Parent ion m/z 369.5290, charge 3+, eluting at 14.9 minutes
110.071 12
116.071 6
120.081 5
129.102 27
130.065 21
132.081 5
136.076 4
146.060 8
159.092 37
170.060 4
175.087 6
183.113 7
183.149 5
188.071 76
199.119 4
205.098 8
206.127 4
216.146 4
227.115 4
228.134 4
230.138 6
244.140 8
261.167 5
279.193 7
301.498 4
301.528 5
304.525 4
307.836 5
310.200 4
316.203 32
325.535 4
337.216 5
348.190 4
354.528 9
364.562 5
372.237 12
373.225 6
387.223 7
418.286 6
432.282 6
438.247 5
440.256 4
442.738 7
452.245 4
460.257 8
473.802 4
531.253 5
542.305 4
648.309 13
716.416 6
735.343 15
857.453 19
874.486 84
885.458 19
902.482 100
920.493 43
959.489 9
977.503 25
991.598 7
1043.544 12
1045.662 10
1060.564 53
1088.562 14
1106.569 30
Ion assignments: y1+ at 205.098, y5+ at 648.309, y6+ at 735.343, b2+ at 244.140, b3+ at 372.237, b4++ at 230.138, b6+ at 716.416, b7++ at 387.223, b8+ at 902.482, b2-NH3+ at 227.115, b5-H2O+ at 542.305, b8-NH3+ at 885.458, b8-H2O++ at 442.738, a2+ at 216.146, a8+ at 874.486, parent+ at 1106.569, Imm-W at 159.092
Sequences that fit:
1) RSKSTRGEW (very strong)
Explained intensity: 41%
Cleavages seen: 6 of 8
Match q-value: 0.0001
Protein: Type II iodothyronine deiodinase (DIO2, Q92813)
Measured neutral mass: 1105.565 Da

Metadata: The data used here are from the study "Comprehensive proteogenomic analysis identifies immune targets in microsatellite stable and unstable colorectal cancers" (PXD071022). The origin of the sample is Homo sapiens. Conditions of this sample: material: primary tumor tissue (colon); clinical group: colorectal adenocarcinoma; extract: HLA class I peptides (W6/32 immunoprecipitation). No protease was used to prepare these peptides. Acquisition instrument: Orbitrap Ascend.